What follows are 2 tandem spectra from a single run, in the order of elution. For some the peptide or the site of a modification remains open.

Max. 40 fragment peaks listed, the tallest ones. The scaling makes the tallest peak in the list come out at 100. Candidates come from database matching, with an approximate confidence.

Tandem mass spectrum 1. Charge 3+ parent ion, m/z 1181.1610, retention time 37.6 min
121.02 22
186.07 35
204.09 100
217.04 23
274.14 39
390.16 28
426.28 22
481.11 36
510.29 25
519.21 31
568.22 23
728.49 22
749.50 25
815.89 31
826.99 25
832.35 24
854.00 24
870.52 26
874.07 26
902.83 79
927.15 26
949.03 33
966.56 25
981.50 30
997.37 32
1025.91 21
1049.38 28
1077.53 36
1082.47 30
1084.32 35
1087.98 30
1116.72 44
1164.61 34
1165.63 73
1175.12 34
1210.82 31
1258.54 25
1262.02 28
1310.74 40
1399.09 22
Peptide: no reliable match

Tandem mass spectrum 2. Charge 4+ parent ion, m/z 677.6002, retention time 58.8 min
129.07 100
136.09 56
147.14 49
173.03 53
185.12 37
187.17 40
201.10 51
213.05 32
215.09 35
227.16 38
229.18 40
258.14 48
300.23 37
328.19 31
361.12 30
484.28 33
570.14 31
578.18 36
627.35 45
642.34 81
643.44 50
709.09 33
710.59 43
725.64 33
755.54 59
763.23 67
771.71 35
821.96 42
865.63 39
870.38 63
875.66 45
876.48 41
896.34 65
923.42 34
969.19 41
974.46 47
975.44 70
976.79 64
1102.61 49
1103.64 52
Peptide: no reliable match

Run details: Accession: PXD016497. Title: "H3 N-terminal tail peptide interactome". Organism(s): Xenopus laevis. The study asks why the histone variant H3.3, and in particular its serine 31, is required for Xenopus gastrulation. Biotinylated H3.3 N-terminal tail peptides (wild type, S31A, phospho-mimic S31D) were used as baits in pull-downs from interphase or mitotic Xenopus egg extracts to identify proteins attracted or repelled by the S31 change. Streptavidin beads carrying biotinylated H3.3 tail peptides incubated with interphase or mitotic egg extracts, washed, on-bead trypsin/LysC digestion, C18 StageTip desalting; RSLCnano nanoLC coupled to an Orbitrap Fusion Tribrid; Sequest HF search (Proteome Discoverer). Sample conditions: material: egg extract; extract: biotinylated H3.3 N-terminal tail peptide pull-down, streptavidin beads. The protein sample was treated with trypsin for digestion. Fragment ions were generated by HCD. Fragment tolerance: 0.5 m/z.